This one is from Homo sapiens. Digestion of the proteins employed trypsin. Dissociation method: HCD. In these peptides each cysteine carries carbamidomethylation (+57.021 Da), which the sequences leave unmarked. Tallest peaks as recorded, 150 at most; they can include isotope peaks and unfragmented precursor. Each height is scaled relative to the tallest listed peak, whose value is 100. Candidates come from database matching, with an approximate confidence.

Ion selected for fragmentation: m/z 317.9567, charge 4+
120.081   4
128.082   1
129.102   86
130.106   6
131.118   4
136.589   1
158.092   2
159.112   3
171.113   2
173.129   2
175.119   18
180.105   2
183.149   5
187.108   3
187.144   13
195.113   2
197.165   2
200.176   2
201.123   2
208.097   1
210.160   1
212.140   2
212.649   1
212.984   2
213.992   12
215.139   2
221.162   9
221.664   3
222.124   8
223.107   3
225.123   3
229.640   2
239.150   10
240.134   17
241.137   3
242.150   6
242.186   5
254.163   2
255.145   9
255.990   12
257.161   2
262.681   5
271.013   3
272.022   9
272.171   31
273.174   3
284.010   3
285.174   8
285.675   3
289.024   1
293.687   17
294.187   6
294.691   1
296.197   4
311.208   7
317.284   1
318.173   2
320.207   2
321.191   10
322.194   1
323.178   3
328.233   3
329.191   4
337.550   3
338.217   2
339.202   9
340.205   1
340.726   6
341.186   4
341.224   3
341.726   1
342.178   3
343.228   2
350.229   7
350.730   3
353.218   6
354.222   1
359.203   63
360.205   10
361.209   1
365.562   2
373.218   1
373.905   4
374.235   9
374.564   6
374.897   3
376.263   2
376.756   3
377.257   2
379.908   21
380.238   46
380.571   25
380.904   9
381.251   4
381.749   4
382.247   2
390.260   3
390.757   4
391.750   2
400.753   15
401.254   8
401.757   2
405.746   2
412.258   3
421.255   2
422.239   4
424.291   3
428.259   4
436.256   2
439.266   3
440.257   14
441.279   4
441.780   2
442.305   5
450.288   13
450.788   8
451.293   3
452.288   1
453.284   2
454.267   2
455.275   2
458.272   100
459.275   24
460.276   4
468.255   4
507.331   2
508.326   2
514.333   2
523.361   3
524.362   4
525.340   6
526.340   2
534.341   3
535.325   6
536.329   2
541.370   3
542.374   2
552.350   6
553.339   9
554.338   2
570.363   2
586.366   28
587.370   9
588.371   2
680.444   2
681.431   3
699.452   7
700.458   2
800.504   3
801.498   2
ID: LQKVTLKVSPR (prob. 99%)
Mods: none
Molecular formula: C57H105N17O15
Monoisotopic mass: 1267.7976 Da
Source protein: Low density lipoprotein receptor adapter protein 1 (LDLRAP1, Q5SW96)
Location: 85-95
Labelled peaks: y(4) 458.272 | y(3) 359.203 | y(2) 272.171 | y(5) 586.366 | y(4)+i 459.275 | y(1) 175.119 | y(5)²⁺ 293.687 | y(7)²⁺ 400.753 | y(4)-H2O 440.257 | int. TL-CO 187.144 | y(8)²⁺ 450.288 | y(3)+i 360.205 | b(5)-NH3 553.339 | y(5)+i 587.370 | y(2)-NH3 255.145 | y(8)²⁺+i 450.788 | y(5)-NH3²⁺ 285.174 | y(7)²⁺+i 401.254 | y(6)²⁺ 350.229 | y(6) 699.452 | b(5)-H2O 552.350 | y(5)²⁺+i 294.187 | b(3)-NH3 353.218 | b(2) 242.150 | int. KVTL 442.305 | int. LK 242.186 | y(4)+2i 460.276 | y(8)-H2O²⁺ 441.279 | int. VS 187.108 | y(2)+i 273.174 | y(5)-NH3²⁺+i 285.675 | y(8)²⁺+2i 451.293 | int. VS-CO 159.112 | y(6)²⁺+i 350.730 | y(3)-NH3 342.178 | int. KVSP 412.258 | b(2)-NH3 225.123 | y(7) 800.504 | b(5) 570.363 | int. VT 201.123 | b(5)-NH3+i 554.338 | int. TL 215.139 | y(9)³⁺ 343.228 | y(1)-NH3 158.092 | y(5)+2i 588.371 | y(4)²⁺ 229.640 | y(9)²⁺ 514.333 | y(2)-H2O 254.163 | int. VT-CO 173.129 | y(7)-H2O²⁺ 391.750 | y(6)+i 700.458 | y(7)²⁺+2i 401.757 | int. QK 257.161 | y(8)-H2O²⁺+i 441.780 | y(3)²⁺ 180.105 | b(3)-NH3+i 354.222 | y(5)²⁺+2i 294.691 | y(2)²⁺ 136.589 | y(3)+2i 361.209 | b(4)-NH3 452.288